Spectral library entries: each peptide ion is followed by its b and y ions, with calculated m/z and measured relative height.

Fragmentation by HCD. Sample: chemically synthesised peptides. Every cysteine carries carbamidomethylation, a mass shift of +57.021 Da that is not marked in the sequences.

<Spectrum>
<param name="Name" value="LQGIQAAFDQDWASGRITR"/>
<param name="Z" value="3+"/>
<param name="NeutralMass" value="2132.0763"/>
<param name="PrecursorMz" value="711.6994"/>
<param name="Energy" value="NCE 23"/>
<m_z>242.1499 299.1714 345.2063 380.7249 412.2554 473.7645 531.2780 540.3140 595.3073 611.3511 652.8207 682.3882 726.3549 761.8735 797.3920 829.4567 861.4213 917.9634 944.4836 946.4741 1010.5034 1187.5691 1189.6073</m_z>
<I>63 25 1 1 15 4 1 4 6 3 5 1 12 21 29 1 50 8 1 100 2 1 1</I>
<label>"b2+" "b3+" "y6++" "y7++" "b4+" "y8++" "y9++" "b5+" "y10++" "b6+" "y11++" "b7+" "y12++" "y13++" "y14++" "b8+" "y15++" "y16++" "b9+" "y17++" "y18++" "b11+" "y10+"</label>
</Spectrum>

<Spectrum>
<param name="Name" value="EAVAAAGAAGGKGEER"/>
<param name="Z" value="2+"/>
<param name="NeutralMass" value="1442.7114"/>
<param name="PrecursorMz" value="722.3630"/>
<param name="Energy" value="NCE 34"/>
<m_z>175.1190 201.0870 300.1554 304.1616 371.1925 442.2296 466.2332 490.2256 501.7518 513.2667 537.2703 570.2882 572.7889 618.3206 622.3231 675.3420 732.3635 803.4006 874.4377 931.4592 1002.4963 1073.5334 1144.5706</m_z>
<I>15 47 30 20 18 13 13 7 10 7 16 7 27 5 9 9 35 42 22 100 92 62 46</I>
<label>"y1+" "b2+" "b3+" "y2+" "b4+" "b5+" "y10++" "y4+" "y11++" "b6+" "y12++" "b7+" "y13++" "y5+" "y14++" "y6+" "y7+" "y8+" "y9+" "y10+" "y11+" "y12+" "y13+"</label>
</Spectrum>

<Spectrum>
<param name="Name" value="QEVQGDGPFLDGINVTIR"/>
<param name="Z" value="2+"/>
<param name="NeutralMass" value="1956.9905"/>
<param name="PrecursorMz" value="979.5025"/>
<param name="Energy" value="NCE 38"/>
<m_z>175.1190 258.1085 288.2030 357.1768 389.2507 488.3191 602.3621 715.4461 772.4676 887.4945 1000.5786 1147.6470 1244.6997 1301.7212 1416.7482 1473.7697 1601.8282</m_z>
<I>23 36 7 21 18 8 18 5 100 40 23 7 20 44 5 14 3</I>
<label>"y1+" "b2+" "y2+" "b3+" "y3+" "y4+" "y5+" "y6+" "y7+" "y8+" "y9+" "y10+" "y11+" "y12+" "y13+" "y14+" "y15+"</label>
</Spectrum>

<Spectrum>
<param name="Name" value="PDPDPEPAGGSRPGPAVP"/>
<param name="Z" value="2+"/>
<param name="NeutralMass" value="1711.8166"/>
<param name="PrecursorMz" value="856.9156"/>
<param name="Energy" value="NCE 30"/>
<m_z>116.0706 213.0870 425.1667 531.7881 644.8359 651.2620 750.8757 799.3839 808.3892 837.4577 894.4792 1062.5691 1191.6117 1288.6644 1403.6914</m_z>
<I>10 74 52 24 38 22 53 18 10 9 11 100 8 75 9</I>
<label>"y1+" "b2+" "b4+" "y12++" "y14++" "b6+" "y16++" "b17++" "y17++" "y9+" "y10+" "y12+" "y13+" "y14+" "y15+"</label>
</Spectrum>

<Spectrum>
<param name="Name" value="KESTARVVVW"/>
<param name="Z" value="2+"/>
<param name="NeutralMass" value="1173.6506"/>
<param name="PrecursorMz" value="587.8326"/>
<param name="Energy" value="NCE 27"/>
<m_z>205.0972 258.1448 304.1656 345.1768 386.7192 436.2534 485.7876 658.4035 673.3628 729.4406 772.4312 830.4883 871.4996 917.5203 970.5680 1046.5629</m_z>
<I>30 7 24 2 3 33 100 2 2 5 4 7 29 65 35 62</I>
<label>"y1+" "b2+" "y2+" "b3+" "b7++" "b8++" "b9++" "y5+" "b6+" "y6+" "b7+" "y7+" "b8+" "y8+" "b9+" "y9+"</label>
</Spectrum>

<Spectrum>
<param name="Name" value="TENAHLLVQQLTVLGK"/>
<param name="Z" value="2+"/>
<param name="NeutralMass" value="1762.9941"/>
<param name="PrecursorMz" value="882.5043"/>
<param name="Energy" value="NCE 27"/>
<m_z>147.1128 204.1343 231.0975 317.2183 345.1405 416.1776 416.2867 517.3344 553.2365 567.7988 624.3408 630.4185 666.3206 674.9192 710.4377 724.3988 758.4771 767.4592 779.4046 780.9409 878.4730 886.5356 985.6041 1006.5316 1098.6881 1134.5902 1211.7722 1247.6743 1419.8682 1447.7904 1560.8744</m_z>
<I>16 81 16 96 24 17 25 34 58 24 18 14 100 46 17 15 23 37 68 13 54 46 62 35 92 24 63 21 8 16 32</I>
<label>"y1+" "y2+" "b2+" "y3+" "b3+" "b4+" "y4+" "y5+" "b5+" "b10++" "b11++" "y6+" "b6+" "y12++" "y13++" "b13++" "y7+" "y14++" "b7+" "b14++" "b8+" "y8+" "y9+" "b9+" "y10+" "b10+" "y11+" "b11+" "y13+" "b13+" "b14+"</label>
</Spectrum>

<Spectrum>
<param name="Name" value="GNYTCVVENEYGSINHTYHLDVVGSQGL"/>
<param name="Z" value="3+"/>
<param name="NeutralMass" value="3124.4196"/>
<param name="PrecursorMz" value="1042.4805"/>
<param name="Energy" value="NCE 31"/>
<m_z>132.1019 172.0717 189.1234 317.1819 335.1350 404.2140 436.1827 560.3038 1024.5422 1166.5457 1187.6055 1216.0798 1265.6140 1345.6294 1396.1532</m_z>
<I>24 100 29 29 53 18 27 41 37 23 19 34 38 31 19</I>
<label>"y1+" "b2+" "y2+" "y3+" "b3+" "y4+" "b4+" "y6+" "y10+" "y21++" "y11+" "y22++" "y23++" "y24++" "y25++"</label>
</Spectrum>